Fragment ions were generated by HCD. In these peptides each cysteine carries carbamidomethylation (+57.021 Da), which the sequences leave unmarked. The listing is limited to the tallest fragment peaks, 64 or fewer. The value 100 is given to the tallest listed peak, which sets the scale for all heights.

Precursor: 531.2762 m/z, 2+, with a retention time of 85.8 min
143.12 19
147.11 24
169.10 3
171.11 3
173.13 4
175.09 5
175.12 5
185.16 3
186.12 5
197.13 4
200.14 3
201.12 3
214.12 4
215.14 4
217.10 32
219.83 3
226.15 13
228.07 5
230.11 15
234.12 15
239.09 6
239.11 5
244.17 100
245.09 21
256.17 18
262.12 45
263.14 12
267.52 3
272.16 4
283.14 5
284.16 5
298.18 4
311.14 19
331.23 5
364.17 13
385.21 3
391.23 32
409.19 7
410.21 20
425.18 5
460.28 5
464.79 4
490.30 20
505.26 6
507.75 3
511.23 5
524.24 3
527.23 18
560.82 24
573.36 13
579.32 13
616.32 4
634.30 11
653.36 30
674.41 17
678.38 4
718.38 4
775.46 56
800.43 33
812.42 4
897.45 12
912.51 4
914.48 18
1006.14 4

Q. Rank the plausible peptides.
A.
#1 FNFYVFPK 0.99

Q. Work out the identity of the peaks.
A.
* 244.17 = y2
* 262.12 = b2
* 800.43 = y6
* 391.23 = y3
* 653.36 = y5
* 147.11 = y1
* 245.09 = b2-NH3
* 410.21 = internal-FYV
* 490.30 = y4
* 311.14 = internal-FY
* 914.48 = y7
* 234.12 = a2
* 226.15 = y2-H2O
* 263.14 = internal-YV
* 897.45 = y7-NH3
* 409.19 = b3
* 283.14 = internal-FY-CO
* 425.18 = internal-NFY

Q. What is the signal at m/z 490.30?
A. The peak at m/z 490.30 is y4: the last 4 residues (VFPK), charge 1+.

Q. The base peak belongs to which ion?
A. At m/z 244.17: y2, corresponding to the last 2 residues (PK), charge 1+.

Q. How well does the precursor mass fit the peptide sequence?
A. The m/z calculates to 531.2764, so the error is -0.3 ppm.

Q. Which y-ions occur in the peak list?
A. y1, y2, y3, y4, y5, y6 and y7.